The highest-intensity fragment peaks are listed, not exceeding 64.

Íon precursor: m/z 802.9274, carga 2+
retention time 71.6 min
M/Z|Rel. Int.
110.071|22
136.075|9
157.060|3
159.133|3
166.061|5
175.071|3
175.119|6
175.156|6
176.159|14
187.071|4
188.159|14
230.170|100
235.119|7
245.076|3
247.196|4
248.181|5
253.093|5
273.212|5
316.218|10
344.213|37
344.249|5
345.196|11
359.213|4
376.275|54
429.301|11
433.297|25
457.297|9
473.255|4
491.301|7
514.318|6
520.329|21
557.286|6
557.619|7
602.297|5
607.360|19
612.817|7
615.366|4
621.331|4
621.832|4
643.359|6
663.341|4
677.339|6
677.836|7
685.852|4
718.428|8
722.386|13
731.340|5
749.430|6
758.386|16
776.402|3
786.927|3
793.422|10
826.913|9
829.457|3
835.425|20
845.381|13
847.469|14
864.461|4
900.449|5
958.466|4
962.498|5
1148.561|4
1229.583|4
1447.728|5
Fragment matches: 376.275 (y1+ +K(tmt)); 491.301 (y2+ +D); 718.428 (y5+ +GGI); 847.469 (y6+ +E); 962.498 (y7+ +N(deam)); 1148.561 (y9+ +GE); 344.213 (b1+ +(tmt)-N); 457.297 (b2+ +I); 514.318 (b3+ +G); 643.359 (b4+ +E); 758.386 (b5+ +N(deam)); 1229.583 (b10+); 829.457 (y6-H2O+); 316.218 (a1+); 429.301 (a2+); 615.366 (a4+); 230.170 (tag ion)
Suggested sequence: (tmt)-NIGEN(deam)EGGIDK(tmt)
Posterior probability: 99%
Precursor error: -3.5 ppm; Share of listed intensity explained: 45%; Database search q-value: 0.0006; Species: Homo sapiens; Neutral mass: 1603.840 Da; Order not shown by the fragments: G7-I9

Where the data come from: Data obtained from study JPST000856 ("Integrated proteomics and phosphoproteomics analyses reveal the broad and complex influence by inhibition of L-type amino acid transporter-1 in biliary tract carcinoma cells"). Biological source: Homo sapiens. The sample: strain: KKU-100; material: biliary tract cancer cells; extract: whole proteome. Digest: trypsin. MS used: Q Exactive.